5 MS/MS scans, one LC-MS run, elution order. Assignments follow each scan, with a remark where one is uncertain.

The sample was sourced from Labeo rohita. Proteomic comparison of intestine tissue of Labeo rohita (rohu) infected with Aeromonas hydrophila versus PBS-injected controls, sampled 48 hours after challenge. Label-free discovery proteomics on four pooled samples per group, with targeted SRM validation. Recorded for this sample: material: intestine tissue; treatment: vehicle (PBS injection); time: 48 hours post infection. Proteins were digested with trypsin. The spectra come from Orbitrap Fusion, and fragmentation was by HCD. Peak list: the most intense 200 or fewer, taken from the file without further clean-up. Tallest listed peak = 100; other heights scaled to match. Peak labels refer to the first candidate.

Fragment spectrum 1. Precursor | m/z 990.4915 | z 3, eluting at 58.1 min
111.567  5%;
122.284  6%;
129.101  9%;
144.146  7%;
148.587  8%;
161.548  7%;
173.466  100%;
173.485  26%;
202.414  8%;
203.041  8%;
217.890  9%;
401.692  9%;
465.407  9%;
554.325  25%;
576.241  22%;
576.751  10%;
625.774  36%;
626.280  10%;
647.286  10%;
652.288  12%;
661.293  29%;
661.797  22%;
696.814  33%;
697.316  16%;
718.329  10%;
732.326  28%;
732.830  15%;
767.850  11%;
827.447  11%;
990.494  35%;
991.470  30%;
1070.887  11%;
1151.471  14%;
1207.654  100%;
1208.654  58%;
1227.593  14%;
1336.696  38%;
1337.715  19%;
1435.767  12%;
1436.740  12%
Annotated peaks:
* 554.325 = y5
* 827.447 = y8 +TTA
* 1207.654 = y12
* 1336.696 = y13 +E
* 1435.767 = y14 +V
* 1151.471 = b12
* 576.241 = b12^2
* 625.774 = b13^2 +V
* 661.293 = b14^2 +A
* 696.814 = b15^2 +A
* 732.326 = b16^2 +A
* 767.850 = b17^2 +A
* 129.101 = y1-18
* 652.288 = b14-18^2
* 626.280 = b13^2 iso1
* 661.797 = b14^2 iso1
* 697.316 = b15^2 iso1
* 732.830 = b16^2 iso1
* 1208.654 = y12 iso1
Call: KSEN[+0.9840]NSSSSSAAVAAAAVEPSPVTTAPNPVK
Chance of being right: 40%
Next best: KSENN[+0.9840]SSSSSAAVAAAAVEPSPVTTAPNPVK (confidence 40%); something else (confidence 20%)
Same sequence; the site is what is uncertain.

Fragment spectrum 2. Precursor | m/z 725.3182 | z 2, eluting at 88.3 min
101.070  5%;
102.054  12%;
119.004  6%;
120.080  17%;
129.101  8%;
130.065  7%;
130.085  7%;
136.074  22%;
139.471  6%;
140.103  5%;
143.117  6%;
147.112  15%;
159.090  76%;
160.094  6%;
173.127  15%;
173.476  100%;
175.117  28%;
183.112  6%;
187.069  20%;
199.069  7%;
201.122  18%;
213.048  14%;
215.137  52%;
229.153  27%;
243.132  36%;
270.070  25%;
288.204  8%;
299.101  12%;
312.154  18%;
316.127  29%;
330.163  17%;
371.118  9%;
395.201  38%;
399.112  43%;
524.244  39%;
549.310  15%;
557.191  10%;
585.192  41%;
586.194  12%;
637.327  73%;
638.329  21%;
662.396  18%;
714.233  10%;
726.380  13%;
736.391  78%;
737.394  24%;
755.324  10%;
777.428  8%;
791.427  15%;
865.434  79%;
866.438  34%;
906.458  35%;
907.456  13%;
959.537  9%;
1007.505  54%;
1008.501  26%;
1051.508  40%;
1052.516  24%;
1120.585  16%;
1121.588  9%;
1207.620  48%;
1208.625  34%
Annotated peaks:
* 175.117 = y1 +R
* 395.201 = y3 +GY
* 524.244 = y4 +E
* 637.327 = y5 +I
* 736.391 = y6 +V
* 865.434 = y7 +E
* 1051.508 = y8 +W
* 213.048 = b2 +DN[-17.0265]
* 270.070 = b3 +G
* 399.112 = b4 +E
* 585.192 = b5 +W
* 714.233 = b6 +E
* 371.118 = a4
* 187.069 = int(GE)
* 215.137 = int(IE-28)
* 243.132 = int(IE)
* 316.127 = int(EW)
* 102.054 = imm(E)
* 136.074 = imm(Y)
* 159.090 = imm(W)
* 160.094 = imm(W) iso1
* 586.194 = b5 iso1
* 638.329 = y5 iso1
* 737.394 = y6 iso1
* 866.438 = y7 iso1
* 1052.516 = y8 iso1
Call: DN[-17.0265]GEWEVIEGYR
Chance of being right: 70%
Next best: something else (confidence 30%)

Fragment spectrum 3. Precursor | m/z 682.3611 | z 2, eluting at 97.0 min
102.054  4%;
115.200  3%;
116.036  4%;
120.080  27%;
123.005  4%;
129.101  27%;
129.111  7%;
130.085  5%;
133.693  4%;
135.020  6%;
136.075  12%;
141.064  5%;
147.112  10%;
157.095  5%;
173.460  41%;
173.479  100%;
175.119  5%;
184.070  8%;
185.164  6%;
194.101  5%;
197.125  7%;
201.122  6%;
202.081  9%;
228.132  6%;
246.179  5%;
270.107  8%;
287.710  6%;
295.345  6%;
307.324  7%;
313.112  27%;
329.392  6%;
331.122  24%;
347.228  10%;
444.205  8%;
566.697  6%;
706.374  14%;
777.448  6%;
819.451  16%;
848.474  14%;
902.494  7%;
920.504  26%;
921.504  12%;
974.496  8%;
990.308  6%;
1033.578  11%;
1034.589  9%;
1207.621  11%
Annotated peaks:
* 147.112 = y1 +K
* 246.179 = y2 +V
* 347.228 = y3 +T
* 706.374 = y6 +DML
* 819.451 = y7 +L
* 920.504 = y8 +T
* 1033.578 = y9 +L
* 202.081 = b2 +[+43.0058]-GT
* 331.122 = b3 +E
* 444.205 = b4 +L
* 129.101 = y1-18
* 130.085 = y1-17
* 902.494 = y8-18
* 184.070 = b2-18
* 313.112 = b3-18
* 102.054 = imm(E)
* 921.504 = y8 iso1
* 1034.589 = y9 iso1
Call: [+43.0058]-GTELTLDMLTVK
Chance of being right: 85%
Next best: something else (confidence 15%)

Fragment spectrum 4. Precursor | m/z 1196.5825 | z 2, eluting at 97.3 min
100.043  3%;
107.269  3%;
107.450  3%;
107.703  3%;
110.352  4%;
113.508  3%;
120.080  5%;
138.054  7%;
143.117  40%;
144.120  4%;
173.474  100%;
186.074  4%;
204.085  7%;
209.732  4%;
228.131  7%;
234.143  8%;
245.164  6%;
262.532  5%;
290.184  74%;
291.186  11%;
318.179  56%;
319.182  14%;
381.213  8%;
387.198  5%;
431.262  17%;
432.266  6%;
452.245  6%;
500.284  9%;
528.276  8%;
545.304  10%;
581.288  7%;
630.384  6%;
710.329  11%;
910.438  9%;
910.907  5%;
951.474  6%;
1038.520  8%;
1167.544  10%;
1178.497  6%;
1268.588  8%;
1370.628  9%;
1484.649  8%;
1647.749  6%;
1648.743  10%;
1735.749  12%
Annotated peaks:
* 234.143 = y2 +SK
* 381.213 = y3 +F
* 452.245 = y4 +A
* 581.288 = y5 +E
* 710.329 = y6 +E
* 910.438 = y8 +SL
* 1167.544 = y10 +EQ
* 1268.588 = y11 +T
* 1484.649 = y13 +DT
* 318.179 = b2 +[+57.0215]-LF
* 431.262 = b3 +I
* 545.304 = b5 +GG
* 143.117 = a1
* 290.184 = a2
* 228.131 = int(IGG)
* 120.080 = imm(F)
* 144.120 = a1 iso1
* 291.186 = a2 iso1
* 319.182 = b2 iso1
* 432.266 = b3 iso1
Call: [+57.0215]-LFIGGLSYDTTEQSLEEAFSK
Chance of being right: 70%
Next best: something else (confidence 30%)

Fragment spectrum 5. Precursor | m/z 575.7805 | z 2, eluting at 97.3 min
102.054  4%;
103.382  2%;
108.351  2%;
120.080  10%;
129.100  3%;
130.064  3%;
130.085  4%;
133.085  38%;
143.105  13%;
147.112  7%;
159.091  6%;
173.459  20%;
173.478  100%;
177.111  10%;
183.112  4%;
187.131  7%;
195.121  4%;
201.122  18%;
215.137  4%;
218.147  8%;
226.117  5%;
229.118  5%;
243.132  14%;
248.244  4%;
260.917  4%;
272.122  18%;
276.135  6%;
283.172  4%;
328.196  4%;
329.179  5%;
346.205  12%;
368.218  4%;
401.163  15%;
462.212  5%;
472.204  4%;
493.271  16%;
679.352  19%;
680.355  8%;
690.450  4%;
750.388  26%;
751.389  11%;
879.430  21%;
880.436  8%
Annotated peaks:
* 147.112 = y1 +K
* 218.147 = y2 +A
* 346.205 = y3 +Q
* 493.271 = y4 +F
* 679.352 = y5 +W
* 750.388 = y6 +A
* 879.430 = y7 +E
* 272.122 = b2 +[+43.0058]-DL
* 401.163 = b3 +E
* 472.204 = b4 +A
* 129.100 = y1-18
* 130.085 = y1-17
* 201.122 = y2-17
* 328.196 = y3-18
* 329.179 = y3-17
* 215.137 = int(LE-28)
* 243.132 = int(LE)
* 276.135 = int(FQ)
* 462.212 = int(WFQ)
* 102.054 = imm(E)
* 120.080 = imm(F)
* 159.091 = imm(W)
* 680.355 = y5 iso1
* 751.389 = y6 iso1
* 880.436 = y7 iso1
Call: [+43.0058]-DLEAWFQAK
Chance of being right: 85%
Next best: something else (confidence 15%)